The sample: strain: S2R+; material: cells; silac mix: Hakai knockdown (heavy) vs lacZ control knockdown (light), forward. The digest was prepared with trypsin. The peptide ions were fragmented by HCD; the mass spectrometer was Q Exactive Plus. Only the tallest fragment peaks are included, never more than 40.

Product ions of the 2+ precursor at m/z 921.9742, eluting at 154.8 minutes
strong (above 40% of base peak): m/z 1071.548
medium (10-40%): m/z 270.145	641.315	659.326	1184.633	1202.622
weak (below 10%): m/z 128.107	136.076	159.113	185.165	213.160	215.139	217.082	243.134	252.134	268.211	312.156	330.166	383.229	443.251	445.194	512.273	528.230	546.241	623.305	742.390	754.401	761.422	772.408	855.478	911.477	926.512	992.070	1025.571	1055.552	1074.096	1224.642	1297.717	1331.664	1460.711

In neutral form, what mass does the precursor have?
1841.934 Da; that is (m/z − 1.00728) times 2.

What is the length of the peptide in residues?
15 residues.

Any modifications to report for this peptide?
Modifications to report: none.

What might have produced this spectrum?
SELDTLIPWLEEELR
Confidence: fairly high, 90%

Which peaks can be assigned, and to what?
215.139 int TL, 217.082 b2, 243.134 int EL, 312.156 b3-H2O, 330.166 b3, 443.251 int LDTL, 445.194 b4, 528.230 b5-H2O, 546.241 b5, 641.315 b6-H2O, 659.326 b6, 754.401 b7-H2O, 772.408 b7, 1071.548 y8, 1184.633 y9, 1297.717 y10

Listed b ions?
b2, b3, b4, b5, b6 and b7.

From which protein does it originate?
Heat shock protein 75 kDa, mitochondrial (Trap1, A1Z6L9), residues 564 to 578.